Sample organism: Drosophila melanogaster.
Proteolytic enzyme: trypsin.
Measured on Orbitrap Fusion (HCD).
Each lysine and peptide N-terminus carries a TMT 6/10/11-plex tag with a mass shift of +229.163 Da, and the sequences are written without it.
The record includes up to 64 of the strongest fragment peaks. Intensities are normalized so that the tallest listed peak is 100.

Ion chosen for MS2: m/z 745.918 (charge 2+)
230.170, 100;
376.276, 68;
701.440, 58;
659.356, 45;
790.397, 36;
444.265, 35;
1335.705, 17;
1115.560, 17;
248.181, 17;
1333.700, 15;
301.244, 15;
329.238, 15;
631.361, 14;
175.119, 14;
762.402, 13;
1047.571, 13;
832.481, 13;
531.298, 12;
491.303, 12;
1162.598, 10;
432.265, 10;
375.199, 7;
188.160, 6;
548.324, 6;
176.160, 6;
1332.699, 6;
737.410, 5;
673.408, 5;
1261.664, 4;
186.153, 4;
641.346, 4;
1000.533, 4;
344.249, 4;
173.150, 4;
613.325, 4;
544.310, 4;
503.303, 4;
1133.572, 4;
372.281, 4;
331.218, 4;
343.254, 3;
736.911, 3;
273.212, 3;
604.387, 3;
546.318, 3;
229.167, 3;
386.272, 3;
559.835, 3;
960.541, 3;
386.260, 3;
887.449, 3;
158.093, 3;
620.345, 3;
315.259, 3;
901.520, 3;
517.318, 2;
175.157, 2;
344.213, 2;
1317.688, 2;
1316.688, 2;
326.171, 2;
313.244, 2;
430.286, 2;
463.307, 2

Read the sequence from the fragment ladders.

The uncharged mass of the precursor at m/z 745.918 (2+) is 1489.821 Da.

y ions in order from the C-terminus, measured from water plus a proton (19.018):
y1 376.276: +357.258 = K(+229.16)
y2 491.303: +115.027 = D
y3 604.387: +113.084 = L/I
y4 701.440: +97.053 = P
y5 832.481: +131.041 = M
y6 960.541: +128.060 = Q
y7 1047.571: +87.030 = S
y8 1162.598: +115.027 = D
Last y ion to MH+: 328.23 = V with the terminal +229.16

Reading the b ions from the N-terminus, with a proton (1.007) as the start:
b1 329.238: +328.231 = V with the terminal +229.16
b2 444.265: +115.027 = D
b3 531.298: +87.033 = S
b4 659.356: +128.058 = Q
b5 790.397: +131.041 = M
b6 887.449: +97.052 = P
b7 1000.533: +113.084 = L/I
b8 1115.560: +115.027 = D
Whole peptide (MH+, less water) minus the last b ion: 357.26 = K(+229.16)

With a calculated mass of 1489.822 Da, VDSQMPLDK is the matched peptide. These steps cannot tell L from I.

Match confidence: 0.99
Identified fragments:
376.276 y(1)
491.303 y(2)
604.387 y(3)
701.440 y(4)
832.481 y(5)
960.541 y(6)
1047.571 y(7)
1162.598 y(8)
329.238 b(1)
444.265 b(2)
531.298 b(3)
659.356 b(4)
790.397 b(5)
887.449 b(6)
1000.533 b(7)
1115.560 b(8)
641.346 b(4)-H2O
301.244 a(1)
503.303 a(3)
631.361 a(4)
762.402 a(5)
736.911 parent-H2O(2+)
737.410 parent-NH3(2+)
326.171 int PLD
230.170 tag ion